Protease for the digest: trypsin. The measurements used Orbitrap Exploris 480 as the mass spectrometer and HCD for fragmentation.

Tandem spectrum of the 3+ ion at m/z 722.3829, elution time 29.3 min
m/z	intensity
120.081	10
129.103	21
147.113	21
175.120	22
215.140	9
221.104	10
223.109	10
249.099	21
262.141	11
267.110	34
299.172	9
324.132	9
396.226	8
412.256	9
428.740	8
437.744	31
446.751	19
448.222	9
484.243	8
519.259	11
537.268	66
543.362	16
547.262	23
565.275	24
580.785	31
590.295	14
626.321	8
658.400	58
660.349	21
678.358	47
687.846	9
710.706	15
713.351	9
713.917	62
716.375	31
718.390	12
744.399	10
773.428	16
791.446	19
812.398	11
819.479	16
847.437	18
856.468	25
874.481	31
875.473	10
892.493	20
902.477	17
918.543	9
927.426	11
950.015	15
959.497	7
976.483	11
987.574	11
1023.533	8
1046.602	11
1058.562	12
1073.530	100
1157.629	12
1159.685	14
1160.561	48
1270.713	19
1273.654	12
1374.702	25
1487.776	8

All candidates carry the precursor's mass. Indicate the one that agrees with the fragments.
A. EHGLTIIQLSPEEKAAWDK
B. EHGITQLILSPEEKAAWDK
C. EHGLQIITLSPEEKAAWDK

EHGLQIITLSPEEKAAWDK, listed as C. Count the b and y ions that match: 18 for A, 18 for B and 26 for C.

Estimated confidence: confident, 99%
Assignments:
* 147.113 = y1+ +K
* 262.141 = y2+ +D
* 448.222 = y3+ +W
* 519.259 = y4+ +A
* 590.295 = y5+ +A
* 718.390 = y6+ +K
* 847.437 = y7+ +E
* 976.483 = y8+ +E
* 1073.530 = y9+ +P
* 537.268 = y9++
* 1160.561 = y10+ +S
* 580.785 = y10++
* 1273.654 = y11+ +L
* 1374.702 = y12+ +T
* 687.846 = y12++
* 1487.776 = y13+ +I
* 744.399 = y13++
* 950.015 = y17++
* 267.110 = b2+ +EH
* 324.132 = b3+ +G
* 565.275 = b5+ +LQ
* 678.358 = b6+ +I
* 791.446 = b7+ +I
* 396.226 = b7++
* 892.493 = b8+ +T
* 446.751 = b8++
* 129.103 = y1-H2O+
* 249.099 = b2-H2O+
* 547.262 = b5-H2O+
* 660.349 = b6-H2O+
* 773.428 = b7-H2O+
* 874.481 = b8-H2O+
* 875.473 = b8-NH3+
* 437.744 = b8-H2O++
* 987.574 = b9-H2O+
* 716.375 = prec-H2O+++
* 215.140 = int. IT
* 299.172 = int. GLQ
* 412.256 = int. GLQI
* 484.243 = int. PEEK
* 626.321 = int. PEEKAA
Likely co-fragmented peptide: ERIQVFEGVVIR/2 at m/z 722.92, with y1+ 175.120, y5+ 543.362, y7+ 819.479, b7+ 902.477, y8+ 918.543, b8+ 959.497, y9+ 1046.602, b9+ 1058.562, b10+ 1157.629, y10+ 1159.685, b11+ 1270.713